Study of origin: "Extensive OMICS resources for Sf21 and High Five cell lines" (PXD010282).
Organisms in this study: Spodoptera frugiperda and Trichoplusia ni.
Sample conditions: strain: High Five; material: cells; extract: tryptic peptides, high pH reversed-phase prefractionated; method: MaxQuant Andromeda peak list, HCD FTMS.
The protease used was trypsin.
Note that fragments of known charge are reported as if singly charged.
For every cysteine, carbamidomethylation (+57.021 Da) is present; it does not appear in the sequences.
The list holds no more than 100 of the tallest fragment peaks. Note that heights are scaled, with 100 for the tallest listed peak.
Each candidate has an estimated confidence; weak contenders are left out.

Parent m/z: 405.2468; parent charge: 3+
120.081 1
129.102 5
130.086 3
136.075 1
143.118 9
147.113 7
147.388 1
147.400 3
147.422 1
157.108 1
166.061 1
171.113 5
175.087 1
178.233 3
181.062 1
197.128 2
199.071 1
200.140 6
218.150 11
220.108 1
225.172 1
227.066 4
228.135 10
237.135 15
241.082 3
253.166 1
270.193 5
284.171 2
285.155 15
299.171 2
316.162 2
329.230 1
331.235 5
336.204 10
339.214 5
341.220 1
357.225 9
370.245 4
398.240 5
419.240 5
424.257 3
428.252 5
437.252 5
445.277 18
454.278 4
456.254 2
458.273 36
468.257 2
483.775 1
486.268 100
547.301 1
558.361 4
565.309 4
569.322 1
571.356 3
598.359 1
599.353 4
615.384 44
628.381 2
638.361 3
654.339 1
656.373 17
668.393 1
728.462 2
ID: RLSEIGLNLAK
P(correct): 0.99
Elemental formula: C53H96N16O16
Theoretical neutral mass: 1212.7190 Da
Precursor mass error: -0.4 ppm
Bond coverage: 9 of 10
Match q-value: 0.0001
Residues the ladder does not order: R1-L2
Peak labels: 147.113 -> y1; 218.150 -> y2; 331.235 -> y3; 445.277 -> y4; 558.361 -> y5; 615.384 -> y6; 728.462 -> y7; 270.193 -> b2; 357.225 -> b3; 486.268 -> b4; 599.353 -> b5; 656.373 -> b6; 129.102 -> y1-H2O; 130.086 -> y1-NH3; 200.140 -> y2-H2O; 428.252 -> y4-NH3; 598.359 -> y6-NH3; 253.166 -> b2-NH3; 339.214 -> b3-H2O; 468.257 -> b4-H2O; 638.361 -> b6-H2O; 329.230 -> a3; 458.273 -> a4; 571.356 -> a5; 628.381 -> a6; 143.118 -> int IG-CO; 171.113 -> int IG; 228.135 -> int LN; 285.155 -> int GLN; 299.171 -> int NLA; 341.220 -> int LNL; 398.240 -> int IGLN